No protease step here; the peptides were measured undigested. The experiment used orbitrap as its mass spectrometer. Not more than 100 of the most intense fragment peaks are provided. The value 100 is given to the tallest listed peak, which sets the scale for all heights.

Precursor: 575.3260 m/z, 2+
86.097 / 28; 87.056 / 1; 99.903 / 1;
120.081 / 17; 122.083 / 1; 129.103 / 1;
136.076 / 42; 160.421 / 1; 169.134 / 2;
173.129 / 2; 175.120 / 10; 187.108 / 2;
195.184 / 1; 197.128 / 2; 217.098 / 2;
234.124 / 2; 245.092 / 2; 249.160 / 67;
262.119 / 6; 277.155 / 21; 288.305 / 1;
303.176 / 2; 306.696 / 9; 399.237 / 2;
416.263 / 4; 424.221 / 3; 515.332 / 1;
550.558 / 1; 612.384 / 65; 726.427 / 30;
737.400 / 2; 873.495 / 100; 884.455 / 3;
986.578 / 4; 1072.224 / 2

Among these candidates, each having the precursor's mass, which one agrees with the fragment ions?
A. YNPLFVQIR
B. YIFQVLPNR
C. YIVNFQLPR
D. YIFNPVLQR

(D)
Match counts for b and y ions: 4 for A, 6 for B, 4 for C and 11 for D.

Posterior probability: 99%
Peak annotations:
- immonium L/I, 86.097
- immonium N, 87.056
- immonium F, 120.081
- immonium Y, 136.076
- int(PV-CO), 169.134
- y1, 175.120
- int(PV), 197.128
- int(FN-CO), 234.124
- a2, 249.160
- int(FN), 262.119
- b2, 277.155
- y2, 303.176
- y5²⁺, 306.696
- y3-NH3, 399.237
- y3, 416.263
- b3, 424.221
- y4, 515.332
- y5, 612.384
- y6, 726.427
- y7, 873.495
- y8, 986.578